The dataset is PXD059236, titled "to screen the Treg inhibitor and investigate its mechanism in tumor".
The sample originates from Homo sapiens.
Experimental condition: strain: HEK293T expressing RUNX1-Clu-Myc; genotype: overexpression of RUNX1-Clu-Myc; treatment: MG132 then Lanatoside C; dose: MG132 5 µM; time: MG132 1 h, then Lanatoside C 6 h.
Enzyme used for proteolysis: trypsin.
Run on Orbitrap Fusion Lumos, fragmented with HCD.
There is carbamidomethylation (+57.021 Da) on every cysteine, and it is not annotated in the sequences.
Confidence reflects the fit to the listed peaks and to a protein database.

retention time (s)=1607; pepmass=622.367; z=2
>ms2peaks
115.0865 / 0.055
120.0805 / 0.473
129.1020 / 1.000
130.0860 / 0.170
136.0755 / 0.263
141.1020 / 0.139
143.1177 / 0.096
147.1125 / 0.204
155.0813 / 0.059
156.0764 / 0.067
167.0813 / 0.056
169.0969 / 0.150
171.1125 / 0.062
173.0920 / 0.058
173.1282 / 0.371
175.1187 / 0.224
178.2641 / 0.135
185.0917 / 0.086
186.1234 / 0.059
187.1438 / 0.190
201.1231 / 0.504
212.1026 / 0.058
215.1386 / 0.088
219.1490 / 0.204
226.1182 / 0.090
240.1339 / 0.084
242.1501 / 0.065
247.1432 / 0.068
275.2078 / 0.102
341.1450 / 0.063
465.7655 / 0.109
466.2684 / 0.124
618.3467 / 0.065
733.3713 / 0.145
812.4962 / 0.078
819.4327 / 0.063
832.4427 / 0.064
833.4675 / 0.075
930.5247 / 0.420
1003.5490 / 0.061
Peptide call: SLIPAEGTLSKK
ID confidence: probable, 90%
Elemental formula: C55H98N14O18 | Monoisotopic mass: 1242.7184 Da | Bond coverage: 5 of 11 | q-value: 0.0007 | Organism: Homo sapiens | Stretches of unproven order: S1-L2, A5-S10
Annotation:
m/z 129.1020: y1-H2O
m/z 130.0860: y1-NH3
m/z 147.1125: y1
m/z 173.1282: a2
m/z 201.1231: b2
m/z 275.2078: y2
m/z 465.7655: y9 2+
m/z 466.2684: y9 2+ isotope
m/z 833.4675: y8
m/z 930.5247: y9